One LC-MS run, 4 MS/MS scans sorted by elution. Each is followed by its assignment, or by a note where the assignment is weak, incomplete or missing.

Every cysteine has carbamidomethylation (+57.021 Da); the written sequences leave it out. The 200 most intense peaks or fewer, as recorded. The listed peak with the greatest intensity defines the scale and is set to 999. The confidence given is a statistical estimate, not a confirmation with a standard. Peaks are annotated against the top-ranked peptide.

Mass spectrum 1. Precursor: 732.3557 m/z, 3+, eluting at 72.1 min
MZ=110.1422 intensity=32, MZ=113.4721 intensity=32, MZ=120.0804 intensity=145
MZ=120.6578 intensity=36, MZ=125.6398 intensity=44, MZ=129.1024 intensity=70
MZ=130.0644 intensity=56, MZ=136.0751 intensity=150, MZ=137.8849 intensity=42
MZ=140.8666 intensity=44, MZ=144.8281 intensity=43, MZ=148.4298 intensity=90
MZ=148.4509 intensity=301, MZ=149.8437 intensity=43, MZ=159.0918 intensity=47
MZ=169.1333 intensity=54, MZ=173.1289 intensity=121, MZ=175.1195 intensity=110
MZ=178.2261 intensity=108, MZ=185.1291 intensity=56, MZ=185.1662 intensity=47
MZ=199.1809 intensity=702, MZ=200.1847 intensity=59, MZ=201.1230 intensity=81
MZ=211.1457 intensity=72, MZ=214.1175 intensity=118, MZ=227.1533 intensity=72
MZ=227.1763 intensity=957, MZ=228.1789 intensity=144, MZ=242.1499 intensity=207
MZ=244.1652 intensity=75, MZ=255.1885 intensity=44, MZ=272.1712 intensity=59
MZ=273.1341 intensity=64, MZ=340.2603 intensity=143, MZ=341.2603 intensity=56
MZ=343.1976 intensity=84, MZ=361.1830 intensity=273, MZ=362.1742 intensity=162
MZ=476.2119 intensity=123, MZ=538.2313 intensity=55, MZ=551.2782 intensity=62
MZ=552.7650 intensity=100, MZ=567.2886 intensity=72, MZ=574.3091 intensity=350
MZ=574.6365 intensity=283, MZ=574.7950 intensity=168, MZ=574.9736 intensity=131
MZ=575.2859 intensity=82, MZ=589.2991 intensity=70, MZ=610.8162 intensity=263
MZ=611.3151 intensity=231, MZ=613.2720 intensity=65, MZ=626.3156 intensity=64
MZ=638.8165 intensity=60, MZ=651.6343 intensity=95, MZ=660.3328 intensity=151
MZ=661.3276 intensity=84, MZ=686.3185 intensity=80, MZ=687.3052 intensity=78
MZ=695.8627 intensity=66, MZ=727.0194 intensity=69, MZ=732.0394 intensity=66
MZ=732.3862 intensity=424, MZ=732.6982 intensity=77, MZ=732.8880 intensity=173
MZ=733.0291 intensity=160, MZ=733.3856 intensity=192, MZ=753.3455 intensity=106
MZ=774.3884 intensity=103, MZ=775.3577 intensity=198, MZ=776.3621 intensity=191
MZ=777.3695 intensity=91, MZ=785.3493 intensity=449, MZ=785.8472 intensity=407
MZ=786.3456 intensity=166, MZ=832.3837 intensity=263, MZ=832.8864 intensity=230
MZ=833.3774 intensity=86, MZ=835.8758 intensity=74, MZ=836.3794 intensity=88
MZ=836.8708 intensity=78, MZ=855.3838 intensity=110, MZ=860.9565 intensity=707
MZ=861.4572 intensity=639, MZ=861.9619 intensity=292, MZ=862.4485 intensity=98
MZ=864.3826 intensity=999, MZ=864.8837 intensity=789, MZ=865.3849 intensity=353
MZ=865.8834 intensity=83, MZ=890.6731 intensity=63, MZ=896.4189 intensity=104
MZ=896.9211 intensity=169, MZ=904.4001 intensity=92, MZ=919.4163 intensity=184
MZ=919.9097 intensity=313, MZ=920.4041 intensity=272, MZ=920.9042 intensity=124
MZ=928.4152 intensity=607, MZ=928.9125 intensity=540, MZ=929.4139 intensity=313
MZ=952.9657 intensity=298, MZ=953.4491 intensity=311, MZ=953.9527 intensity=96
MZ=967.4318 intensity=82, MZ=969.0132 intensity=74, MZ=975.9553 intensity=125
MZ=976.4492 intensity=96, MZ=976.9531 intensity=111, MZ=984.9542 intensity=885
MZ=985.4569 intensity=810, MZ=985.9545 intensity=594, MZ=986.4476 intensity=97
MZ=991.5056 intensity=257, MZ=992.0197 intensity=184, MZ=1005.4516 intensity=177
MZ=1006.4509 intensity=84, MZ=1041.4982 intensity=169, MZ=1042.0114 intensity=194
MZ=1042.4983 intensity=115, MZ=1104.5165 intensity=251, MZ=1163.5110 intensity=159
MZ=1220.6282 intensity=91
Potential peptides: unknown

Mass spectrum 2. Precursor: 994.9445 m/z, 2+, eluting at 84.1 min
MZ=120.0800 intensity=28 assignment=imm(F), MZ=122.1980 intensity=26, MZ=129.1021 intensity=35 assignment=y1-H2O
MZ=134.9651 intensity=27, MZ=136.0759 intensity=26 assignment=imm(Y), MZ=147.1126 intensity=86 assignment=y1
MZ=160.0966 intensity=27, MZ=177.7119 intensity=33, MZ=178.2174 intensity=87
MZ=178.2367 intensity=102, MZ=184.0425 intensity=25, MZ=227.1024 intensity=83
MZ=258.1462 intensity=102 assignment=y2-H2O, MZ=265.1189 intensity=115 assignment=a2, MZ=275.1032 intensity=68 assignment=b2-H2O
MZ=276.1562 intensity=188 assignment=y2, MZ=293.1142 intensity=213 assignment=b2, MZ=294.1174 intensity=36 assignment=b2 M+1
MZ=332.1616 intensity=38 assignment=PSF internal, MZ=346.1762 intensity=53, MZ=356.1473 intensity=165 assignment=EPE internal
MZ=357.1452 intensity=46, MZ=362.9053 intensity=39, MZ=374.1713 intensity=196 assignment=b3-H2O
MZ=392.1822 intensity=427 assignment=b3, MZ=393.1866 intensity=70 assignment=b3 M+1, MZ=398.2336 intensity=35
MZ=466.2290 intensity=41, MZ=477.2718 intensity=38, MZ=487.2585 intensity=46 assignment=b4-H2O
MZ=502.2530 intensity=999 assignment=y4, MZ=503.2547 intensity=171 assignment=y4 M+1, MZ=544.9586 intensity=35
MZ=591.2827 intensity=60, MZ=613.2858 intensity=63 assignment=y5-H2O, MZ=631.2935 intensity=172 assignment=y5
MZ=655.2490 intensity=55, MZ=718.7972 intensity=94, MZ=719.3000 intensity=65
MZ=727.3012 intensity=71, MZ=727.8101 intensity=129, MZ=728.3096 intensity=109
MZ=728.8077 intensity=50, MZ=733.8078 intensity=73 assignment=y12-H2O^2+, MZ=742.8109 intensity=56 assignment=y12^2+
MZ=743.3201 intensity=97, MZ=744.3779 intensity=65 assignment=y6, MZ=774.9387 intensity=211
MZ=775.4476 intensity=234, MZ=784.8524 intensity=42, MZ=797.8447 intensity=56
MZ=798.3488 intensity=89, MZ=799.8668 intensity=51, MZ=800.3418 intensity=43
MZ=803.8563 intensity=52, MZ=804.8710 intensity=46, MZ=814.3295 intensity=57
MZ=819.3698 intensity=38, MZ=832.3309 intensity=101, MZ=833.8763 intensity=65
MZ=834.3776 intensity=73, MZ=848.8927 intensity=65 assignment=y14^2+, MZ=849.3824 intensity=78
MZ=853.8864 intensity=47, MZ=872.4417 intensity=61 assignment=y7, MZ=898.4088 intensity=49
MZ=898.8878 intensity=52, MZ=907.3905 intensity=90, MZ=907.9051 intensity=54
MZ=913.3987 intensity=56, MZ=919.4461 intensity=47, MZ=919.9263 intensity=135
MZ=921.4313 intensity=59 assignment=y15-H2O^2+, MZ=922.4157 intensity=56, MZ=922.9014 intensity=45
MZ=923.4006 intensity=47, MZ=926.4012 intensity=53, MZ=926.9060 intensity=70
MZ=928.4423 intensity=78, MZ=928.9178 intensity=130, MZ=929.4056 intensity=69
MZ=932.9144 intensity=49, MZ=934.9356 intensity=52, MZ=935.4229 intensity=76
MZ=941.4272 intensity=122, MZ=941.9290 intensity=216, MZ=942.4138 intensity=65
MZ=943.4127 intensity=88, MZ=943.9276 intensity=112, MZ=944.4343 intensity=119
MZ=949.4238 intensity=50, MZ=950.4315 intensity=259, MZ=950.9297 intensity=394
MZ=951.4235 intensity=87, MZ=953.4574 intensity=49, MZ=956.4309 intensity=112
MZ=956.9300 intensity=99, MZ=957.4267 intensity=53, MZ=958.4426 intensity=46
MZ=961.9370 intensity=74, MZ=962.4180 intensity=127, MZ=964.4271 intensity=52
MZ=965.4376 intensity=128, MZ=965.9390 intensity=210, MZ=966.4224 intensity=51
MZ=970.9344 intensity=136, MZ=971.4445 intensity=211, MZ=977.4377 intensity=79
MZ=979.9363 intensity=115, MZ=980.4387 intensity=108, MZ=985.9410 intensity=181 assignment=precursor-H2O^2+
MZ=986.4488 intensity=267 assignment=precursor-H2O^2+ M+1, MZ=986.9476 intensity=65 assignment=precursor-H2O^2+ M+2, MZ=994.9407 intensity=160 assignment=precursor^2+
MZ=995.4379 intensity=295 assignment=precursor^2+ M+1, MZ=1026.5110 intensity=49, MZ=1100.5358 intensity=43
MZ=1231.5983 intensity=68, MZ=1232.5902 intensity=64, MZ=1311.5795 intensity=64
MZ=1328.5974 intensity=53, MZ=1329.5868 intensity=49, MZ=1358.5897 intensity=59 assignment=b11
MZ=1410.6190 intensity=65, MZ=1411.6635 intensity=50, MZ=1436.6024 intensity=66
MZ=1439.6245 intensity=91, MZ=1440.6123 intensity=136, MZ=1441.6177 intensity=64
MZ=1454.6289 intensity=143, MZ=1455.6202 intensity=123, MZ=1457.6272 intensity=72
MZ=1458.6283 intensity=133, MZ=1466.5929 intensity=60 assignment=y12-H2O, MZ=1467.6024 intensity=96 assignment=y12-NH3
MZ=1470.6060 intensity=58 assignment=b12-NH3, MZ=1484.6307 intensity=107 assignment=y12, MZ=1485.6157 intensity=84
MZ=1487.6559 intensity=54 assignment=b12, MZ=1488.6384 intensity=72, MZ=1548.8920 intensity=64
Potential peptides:
#1 EYVLPSFEVQLEPEEK, carrying an iron(III) ion in place of three protons (+52.911 Da) at an undetermined site (highly likely)

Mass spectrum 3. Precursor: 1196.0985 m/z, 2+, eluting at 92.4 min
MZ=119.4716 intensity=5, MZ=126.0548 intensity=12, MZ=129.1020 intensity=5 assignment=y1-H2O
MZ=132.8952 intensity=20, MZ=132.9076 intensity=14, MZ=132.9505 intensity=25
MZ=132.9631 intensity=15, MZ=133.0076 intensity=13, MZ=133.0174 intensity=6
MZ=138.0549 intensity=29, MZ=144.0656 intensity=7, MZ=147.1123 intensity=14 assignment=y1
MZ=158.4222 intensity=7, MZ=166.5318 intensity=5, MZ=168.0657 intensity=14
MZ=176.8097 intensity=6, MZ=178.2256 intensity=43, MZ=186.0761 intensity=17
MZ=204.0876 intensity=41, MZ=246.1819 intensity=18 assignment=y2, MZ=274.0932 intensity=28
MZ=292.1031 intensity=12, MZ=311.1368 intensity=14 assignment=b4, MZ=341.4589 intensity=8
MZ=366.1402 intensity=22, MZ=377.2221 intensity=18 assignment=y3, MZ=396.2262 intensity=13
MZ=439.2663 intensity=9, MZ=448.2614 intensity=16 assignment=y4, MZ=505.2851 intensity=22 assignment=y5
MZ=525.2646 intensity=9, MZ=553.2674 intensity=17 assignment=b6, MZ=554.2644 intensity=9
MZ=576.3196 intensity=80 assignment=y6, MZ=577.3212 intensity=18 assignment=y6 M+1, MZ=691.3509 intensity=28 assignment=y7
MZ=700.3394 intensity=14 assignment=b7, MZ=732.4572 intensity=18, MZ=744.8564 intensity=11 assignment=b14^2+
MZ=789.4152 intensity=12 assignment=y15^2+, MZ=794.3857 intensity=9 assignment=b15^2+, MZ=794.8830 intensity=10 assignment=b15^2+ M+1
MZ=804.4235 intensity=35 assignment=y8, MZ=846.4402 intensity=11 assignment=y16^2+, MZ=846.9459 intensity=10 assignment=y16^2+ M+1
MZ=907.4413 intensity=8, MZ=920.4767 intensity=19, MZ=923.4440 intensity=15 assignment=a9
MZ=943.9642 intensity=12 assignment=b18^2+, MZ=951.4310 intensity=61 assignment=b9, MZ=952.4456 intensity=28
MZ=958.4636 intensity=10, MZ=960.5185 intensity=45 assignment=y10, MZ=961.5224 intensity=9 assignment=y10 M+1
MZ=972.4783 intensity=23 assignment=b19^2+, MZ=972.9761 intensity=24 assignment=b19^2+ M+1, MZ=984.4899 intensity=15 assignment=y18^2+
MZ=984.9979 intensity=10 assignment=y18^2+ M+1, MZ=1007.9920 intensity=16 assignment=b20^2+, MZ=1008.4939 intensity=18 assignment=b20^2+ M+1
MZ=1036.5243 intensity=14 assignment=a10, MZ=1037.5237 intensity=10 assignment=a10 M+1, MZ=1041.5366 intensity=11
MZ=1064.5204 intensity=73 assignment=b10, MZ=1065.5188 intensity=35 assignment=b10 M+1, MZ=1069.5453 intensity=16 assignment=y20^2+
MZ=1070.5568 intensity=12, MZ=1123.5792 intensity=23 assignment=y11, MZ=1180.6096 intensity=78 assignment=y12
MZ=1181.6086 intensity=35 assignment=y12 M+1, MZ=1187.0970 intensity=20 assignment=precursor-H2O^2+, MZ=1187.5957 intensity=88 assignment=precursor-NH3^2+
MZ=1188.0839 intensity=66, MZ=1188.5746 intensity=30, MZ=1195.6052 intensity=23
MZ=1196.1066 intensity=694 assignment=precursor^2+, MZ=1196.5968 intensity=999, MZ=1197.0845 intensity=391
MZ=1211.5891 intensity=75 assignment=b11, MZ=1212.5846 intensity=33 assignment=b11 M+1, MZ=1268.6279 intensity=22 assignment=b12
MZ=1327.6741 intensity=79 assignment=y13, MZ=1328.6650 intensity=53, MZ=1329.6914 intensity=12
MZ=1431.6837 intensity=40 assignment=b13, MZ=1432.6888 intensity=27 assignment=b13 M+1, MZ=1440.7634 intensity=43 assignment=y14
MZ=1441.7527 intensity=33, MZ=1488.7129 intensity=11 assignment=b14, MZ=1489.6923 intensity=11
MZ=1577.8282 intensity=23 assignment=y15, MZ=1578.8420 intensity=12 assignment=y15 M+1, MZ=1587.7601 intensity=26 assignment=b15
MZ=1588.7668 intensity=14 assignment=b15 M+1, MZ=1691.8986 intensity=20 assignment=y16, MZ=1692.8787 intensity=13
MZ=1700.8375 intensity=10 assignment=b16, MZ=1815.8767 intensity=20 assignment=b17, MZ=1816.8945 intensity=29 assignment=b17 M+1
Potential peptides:
#1 N[Ammonia-loss]GVGLEFNHLFGYGVLDAGAMVK (more likely than not)

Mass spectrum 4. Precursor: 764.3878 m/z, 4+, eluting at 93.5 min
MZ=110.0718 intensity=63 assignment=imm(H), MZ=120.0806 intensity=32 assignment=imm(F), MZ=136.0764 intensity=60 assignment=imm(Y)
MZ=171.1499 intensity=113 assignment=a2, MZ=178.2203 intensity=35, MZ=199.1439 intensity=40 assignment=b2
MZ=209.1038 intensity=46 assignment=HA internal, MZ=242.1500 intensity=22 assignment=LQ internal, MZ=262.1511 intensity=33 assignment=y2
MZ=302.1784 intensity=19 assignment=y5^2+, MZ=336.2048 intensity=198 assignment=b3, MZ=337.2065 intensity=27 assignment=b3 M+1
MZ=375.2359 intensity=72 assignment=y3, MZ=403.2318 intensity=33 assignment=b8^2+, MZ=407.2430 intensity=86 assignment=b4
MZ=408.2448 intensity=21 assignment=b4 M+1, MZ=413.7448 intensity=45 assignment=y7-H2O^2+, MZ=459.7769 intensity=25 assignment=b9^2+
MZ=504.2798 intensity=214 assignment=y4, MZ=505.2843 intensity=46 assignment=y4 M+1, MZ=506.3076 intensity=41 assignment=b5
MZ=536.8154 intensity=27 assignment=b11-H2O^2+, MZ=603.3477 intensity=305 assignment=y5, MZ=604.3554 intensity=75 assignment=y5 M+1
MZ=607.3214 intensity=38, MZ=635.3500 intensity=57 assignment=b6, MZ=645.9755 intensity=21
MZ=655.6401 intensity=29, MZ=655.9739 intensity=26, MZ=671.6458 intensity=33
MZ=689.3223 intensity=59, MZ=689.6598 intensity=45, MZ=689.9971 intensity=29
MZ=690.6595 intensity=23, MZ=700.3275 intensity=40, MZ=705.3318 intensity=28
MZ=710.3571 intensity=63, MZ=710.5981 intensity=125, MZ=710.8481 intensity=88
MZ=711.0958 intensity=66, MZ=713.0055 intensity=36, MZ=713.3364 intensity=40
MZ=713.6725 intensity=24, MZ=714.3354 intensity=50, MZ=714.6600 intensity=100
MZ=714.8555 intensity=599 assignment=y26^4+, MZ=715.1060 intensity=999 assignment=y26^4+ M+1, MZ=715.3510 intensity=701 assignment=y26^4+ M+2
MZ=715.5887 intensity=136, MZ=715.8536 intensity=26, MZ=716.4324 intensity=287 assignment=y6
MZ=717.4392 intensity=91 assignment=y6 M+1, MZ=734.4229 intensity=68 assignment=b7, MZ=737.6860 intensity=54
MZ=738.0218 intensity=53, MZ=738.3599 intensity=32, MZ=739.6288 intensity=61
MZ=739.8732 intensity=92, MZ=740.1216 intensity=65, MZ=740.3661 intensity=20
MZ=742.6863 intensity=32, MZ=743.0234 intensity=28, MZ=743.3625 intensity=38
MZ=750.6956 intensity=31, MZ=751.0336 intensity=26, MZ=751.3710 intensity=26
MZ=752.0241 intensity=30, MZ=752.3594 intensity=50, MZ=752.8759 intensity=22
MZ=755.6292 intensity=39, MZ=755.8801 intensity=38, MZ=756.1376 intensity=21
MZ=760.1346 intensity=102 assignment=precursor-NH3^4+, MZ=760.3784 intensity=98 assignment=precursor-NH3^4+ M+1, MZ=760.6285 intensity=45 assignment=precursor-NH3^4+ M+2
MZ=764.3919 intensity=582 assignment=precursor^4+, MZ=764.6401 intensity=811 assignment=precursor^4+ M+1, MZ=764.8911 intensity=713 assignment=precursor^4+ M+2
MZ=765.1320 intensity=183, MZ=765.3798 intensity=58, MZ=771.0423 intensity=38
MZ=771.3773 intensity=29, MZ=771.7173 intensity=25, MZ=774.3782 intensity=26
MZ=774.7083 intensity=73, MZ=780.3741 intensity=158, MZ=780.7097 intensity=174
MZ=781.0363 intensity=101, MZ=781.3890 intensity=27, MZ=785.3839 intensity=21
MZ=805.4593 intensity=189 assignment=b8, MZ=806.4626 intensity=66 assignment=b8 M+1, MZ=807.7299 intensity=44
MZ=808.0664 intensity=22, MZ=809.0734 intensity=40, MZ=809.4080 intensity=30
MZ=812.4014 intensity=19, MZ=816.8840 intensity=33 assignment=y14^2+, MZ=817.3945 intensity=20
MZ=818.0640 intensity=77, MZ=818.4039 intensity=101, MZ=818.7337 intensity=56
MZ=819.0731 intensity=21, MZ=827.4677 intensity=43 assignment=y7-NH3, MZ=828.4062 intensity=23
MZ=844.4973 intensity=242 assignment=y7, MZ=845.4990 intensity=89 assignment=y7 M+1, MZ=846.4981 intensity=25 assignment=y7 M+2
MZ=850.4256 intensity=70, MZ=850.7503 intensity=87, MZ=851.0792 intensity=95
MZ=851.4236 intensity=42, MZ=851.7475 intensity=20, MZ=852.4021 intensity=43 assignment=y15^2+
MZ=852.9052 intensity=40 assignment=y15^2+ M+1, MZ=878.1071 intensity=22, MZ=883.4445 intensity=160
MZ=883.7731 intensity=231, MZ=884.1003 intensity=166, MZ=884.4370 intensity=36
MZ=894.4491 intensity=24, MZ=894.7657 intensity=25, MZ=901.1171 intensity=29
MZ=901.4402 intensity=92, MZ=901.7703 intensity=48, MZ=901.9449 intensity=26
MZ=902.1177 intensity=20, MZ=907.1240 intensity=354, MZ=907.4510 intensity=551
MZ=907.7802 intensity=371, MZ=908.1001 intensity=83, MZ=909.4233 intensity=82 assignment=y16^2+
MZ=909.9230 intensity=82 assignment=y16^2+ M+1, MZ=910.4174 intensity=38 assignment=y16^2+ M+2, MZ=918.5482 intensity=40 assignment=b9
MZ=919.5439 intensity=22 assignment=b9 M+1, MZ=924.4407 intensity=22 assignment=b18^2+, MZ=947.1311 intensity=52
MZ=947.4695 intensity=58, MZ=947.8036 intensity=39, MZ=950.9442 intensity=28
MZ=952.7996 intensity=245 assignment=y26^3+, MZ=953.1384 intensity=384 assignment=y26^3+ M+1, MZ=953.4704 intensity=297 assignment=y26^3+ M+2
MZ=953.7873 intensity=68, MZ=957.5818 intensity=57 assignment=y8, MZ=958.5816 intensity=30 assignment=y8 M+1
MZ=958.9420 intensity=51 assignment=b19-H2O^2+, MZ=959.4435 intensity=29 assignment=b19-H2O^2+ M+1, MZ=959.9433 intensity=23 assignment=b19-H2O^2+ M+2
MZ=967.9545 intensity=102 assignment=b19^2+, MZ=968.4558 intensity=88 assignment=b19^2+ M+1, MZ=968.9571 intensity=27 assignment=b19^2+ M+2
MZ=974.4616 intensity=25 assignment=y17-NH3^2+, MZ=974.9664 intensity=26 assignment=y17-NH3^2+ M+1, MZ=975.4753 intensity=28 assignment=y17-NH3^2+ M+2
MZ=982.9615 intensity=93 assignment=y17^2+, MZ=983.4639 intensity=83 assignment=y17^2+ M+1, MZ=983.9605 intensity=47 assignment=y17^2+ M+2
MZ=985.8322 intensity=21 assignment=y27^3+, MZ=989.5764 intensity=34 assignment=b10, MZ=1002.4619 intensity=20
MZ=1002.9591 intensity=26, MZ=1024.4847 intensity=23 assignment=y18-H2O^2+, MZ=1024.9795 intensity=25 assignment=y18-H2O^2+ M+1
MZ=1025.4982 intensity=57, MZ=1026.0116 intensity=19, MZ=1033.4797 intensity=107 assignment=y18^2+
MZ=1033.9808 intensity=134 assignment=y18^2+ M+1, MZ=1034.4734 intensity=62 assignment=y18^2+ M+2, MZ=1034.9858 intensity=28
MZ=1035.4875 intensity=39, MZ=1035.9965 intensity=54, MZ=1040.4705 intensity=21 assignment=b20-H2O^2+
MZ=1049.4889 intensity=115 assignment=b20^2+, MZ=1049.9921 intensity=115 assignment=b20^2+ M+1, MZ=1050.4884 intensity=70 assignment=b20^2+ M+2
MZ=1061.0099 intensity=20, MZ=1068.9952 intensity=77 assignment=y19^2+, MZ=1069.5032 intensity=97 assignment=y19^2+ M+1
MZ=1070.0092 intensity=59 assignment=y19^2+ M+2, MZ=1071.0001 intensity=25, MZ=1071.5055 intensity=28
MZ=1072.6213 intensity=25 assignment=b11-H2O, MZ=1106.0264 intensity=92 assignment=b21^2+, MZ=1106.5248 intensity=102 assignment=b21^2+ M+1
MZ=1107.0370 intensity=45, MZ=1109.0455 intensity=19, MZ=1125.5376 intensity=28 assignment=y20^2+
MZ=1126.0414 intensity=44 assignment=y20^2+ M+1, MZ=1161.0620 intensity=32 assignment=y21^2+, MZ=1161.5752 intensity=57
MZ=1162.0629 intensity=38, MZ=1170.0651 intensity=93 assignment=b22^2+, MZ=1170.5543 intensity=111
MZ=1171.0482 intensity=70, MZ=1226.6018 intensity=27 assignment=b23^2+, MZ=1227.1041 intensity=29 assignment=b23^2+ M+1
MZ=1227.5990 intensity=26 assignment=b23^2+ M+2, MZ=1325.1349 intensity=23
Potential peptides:
#1 VVHAVEVALATFNAESNGSYLQLVEISR with a calcium ion in place of two protons (+37.947 Da) (unlocalised) (highly likely)

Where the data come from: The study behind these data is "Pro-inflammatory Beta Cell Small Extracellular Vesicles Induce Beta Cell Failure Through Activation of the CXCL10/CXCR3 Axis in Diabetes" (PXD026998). The sample was taken from Mus musculus. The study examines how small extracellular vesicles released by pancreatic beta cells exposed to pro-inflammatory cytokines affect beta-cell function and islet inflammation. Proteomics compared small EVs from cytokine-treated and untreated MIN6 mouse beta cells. Conditions of this sample: strain: MIN6; material: small extracellular vesicles from beta cells. Cleavage enzyme: trypsin. Spectra from Orbitrap Fusion Lumos, fragmentation method HCD.